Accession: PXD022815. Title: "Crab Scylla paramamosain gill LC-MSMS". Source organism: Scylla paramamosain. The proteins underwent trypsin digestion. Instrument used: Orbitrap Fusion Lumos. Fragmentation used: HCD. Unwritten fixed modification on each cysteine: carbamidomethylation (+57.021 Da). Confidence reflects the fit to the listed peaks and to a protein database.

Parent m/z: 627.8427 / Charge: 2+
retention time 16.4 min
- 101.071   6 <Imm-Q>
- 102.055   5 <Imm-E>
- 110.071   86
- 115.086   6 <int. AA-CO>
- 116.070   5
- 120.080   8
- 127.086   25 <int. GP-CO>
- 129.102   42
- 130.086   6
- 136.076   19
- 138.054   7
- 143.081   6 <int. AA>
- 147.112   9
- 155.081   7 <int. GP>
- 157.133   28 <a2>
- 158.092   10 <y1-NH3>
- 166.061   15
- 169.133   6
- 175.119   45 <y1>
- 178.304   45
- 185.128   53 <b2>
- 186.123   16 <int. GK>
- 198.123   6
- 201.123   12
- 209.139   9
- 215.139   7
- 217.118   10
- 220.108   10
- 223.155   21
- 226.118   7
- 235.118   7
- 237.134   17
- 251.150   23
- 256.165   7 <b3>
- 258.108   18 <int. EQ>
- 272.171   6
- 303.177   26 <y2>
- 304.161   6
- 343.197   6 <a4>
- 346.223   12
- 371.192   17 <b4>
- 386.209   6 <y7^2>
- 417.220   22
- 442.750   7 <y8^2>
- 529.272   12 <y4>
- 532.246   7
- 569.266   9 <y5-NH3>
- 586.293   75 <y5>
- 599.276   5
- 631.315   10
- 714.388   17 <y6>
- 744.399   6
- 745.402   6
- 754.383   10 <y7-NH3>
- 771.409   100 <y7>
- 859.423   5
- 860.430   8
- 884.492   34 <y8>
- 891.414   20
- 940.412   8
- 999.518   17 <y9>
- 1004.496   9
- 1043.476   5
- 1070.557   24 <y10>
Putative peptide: LAADIGKGPEQR (99%)
Intensity explained: 54% | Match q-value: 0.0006